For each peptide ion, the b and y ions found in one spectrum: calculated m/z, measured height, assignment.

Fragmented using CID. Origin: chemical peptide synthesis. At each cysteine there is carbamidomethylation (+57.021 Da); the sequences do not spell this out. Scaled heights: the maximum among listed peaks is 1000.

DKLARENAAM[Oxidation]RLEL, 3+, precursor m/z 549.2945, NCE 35
244.129 = 72 (b2)
339.186 = 72 (y5 2+)
357.213 = 82 (b3)
374.705 = 10 (y6 2+)
428.250 = 21 (b4)
449.741 = 41 (b8 2+)
485.259 = 62 (b9 2+)
530.330 = 31 (y4)
531.766 = 52 (y9 2+)
609.817 = 41 (y10 2+)
636.828 = 82 (b11 2+)
645.335 = 454 (y11 2+)
677.365 = 93 (y5)
693.370 = 72 (b12 2+)
701.877 = 1000 (y12 2+)
748.402 = 93 (y6)
757.891 = 165 (b13 2+)
819.439 = 21 (y7)

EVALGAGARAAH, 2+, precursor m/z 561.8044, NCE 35
227.114 = 30 (y2)
229.118 = 80 (b2)
298.151 = 40 (y3)
300.155 = 210 (b3)
327.178 = 20 (y7 2+)
355.688 = 110 (y8 2+)
412.230 = 220 (y9 2+)
413.239 = 100 (b4)
447.749 = 450 (y10 2+)
448.751 = 140 (b10 2+)
454.252 = 100 (y4)
470.261 = 80 (b5)
484.270 = 70 (b11 2+)
497.283 = 180 (y11 2+)
525.289 = 110 (y5)
541.298 = 80 (b6)
582.311 = 440 (y6)
598.320 = 40 (b7)
653.348 = 280 (y7)
669.357 = 30 (b8)
710.369 = 1000 (y8)
823.453 = 200 (y9)
825.458 = 70 (b9)
894.490 = 180 (y10)
896.495 = 70 (b10)
967.532 = 600 (b11)

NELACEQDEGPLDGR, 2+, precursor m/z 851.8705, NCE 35
244.093 = 30 (b2)
347.167 = 190 (y3)
357.177 = 300 (b3)
428.214 = 150 (b4)
429.701 = 20 (y8 2+)
460.251 = 20 (y4)
557.304 = 440 (y5)
558.252 = 80 (y10 2+)
588.245 = 80 (b5)
614.326 = 1000 (y6)
638.267 = 50 (y11 2+)
673.786 = 40 (y12 2+)
717.287 = 150 (b6)
730.328 = 490 (y13 2+)
743.368 = 410 (y7)
794.849 = 30 (y14 2+)
858.395 = 140 (y8)
960.373 = 280 (b8)
986.454 = 310 (y9)
1089.415 = 380 (b9)
1115.496 = 380 (y10)
1146.437 = 210 (b10)
1275.527 = 670 (y11)
1346.564 = 460 (y12)
1356.574 = 180 (b12)
1459.648 = 70 (y13)
1471.601 = 260 (b13)
1528.622 = 30 (b14)

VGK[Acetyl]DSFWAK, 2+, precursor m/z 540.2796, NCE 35
157.097 = 30 (b2)
218.150 = 160 (y2)
221.618 = 20 (b4 2+)
276.152 = 10 (y4 2+)
327.203 = 610 (b3)
404.229 = 450 (y3)
431.708 = 40 (b7 2+)
442.230 = 410 (b4)
462.235 = 980 (y7 2+)
467.227 = 20 (b8 2+)
490.745 = 450 (y8 2+)
529.262 = 110 (b5)
551.298 = 210 (y4)
638.330 = 620 (y5)
676.330 = 190 (b6)
753.357 = 1000 (y6)
862.409 = 160 (b7)
923.462 = 240 (y7)
933.446 = 290 (b8)
980.484 = 510 (y8)

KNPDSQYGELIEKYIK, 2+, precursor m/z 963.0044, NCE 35
340.198 = 70 (b3)
423.260 = 100 (y3)
455.225 = 190 (b4)
510.225 = 10 (b9 2+)
518.308 = 30 (y8 2+)
542.257 = 60 (b5)
546.819 = 30 (y9 2+)
551.355 = 120 (y4)
566.767 = 20 (b10 2+)
623.309 = 40 (b11 2+)
628.350 = 40 (y10 2+)
670.315 = 130 (b6)
680.398 = 160 (y5)
687.830 = 60 (b12 2+)
692.380 = 20 (y11 2+)
735.896 = 120 (y12 2+)
751.878 = 80 (b13 2+)
793.482 = 590 (y6)
833.379 = 620 (b7)
841.935 = 230 (y14 2+)
890.400 = 1000 (b8)
898.957 = 330 (y15 2+)
906.566 = 390 (y7)
1019.443 = 100 (b9)
1035.609 = 50 (y8)
1092.630 = 280 (y9)
1132.527 = 170 (b10)
1245.611 = 250 (b11)
1255.693 = 190 (y10)
1374.654 = 160 (b12)
1383.752 = 50 (y11)
1470.784 = 350 (y12)
1502.749 = 90 (b13)
1585.811 = 160 (y13)
1665.812 = 70 (b14)
1682.864 = 80 (y14)
1778.896 = 10 (b15)